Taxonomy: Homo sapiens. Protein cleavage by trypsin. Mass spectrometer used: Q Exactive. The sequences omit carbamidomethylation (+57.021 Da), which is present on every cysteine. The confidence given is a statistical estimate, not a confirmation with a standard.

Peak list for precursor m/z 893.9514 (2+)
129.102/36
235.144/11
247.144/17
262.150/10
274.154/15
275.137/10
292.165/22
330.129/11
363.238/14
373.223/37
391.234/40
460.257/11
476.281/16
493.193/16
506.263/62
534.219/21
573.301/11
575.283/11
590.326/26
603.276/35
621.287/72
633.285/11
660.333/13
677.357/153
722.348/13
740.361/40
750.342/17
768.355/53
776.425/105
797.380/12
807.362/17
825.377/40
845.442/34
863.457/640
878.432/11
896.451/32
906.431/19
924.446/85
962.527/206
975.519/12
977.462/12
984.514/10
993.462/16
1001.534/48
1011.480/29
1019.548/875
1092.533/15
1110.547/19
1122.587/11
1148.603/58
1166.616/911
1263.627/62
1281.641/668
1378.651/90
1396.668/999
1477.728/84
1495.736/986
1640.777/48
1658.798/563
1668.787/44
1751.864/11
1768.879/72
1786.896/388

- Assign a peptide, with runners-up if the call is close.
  {"KYVDDFGVSVSNTISR": "secure"}

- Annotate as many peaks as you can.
  y2 = 262.150 | b2-H2O = 274.154 | b2-NH3 = 275.137 | b2 = 292.165 | int VDD = 330.129 | a3 = 363.238 | b3-H2O = 373.223 | b3 = 391.234 | y4 = 476.281 | int YVDD = 493.193 | b4 = 506.263 | y5-NH3 = 573.301 | y5 = 590.326 | b5-H2O = 603.276 | b5 = 621.287 | y6-NH3 = 660.333 | y6 = 677.357 | a6 = 740.361 | b6-H2O = 750.342 | b6 = 768.355 | y7 = 776.425 | a7 = 797.380 | b7-H2O = 807.362 | b7 = 825.377 | y8-H2O = 845.442 | y8 = 863.457 | a8 = 896.451 | b8-H2O = 906.431 | b8 = 924.446 | y9 = 962.527 | b9-H2O = 993.462 | y10-H2O = 1001.534 | b9 = 1011.480 | y10 = 1019.548 | b10-H2O = 1092.533 | b10 = 1110.547 | y11-H2O = 1148.603 | y11 = 1166.616 | y12-H2O = 1263.627 | y12 = 1281.641 | y13-H2O = 1378.651 | y13 = 1396.668 | y14-H2O = 1477.728 | y14 = 1495.736 | y15-H2O = 1640.777 | y15 = 1658.798 | precursor = 1786.896

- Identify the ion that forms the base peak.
  Peak at m/z 1396.668, assigned y13: the last 13 residues (DDFGVSVSNTISR), charge 1+.

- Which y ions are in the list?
  y2, y4, y5, y6, y7, y8, y9, y10, y11, y12, y13, y14 and y15.

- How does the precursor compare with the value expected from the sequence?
  The expected m/z is 893.9521, making the error -0.8 ppm.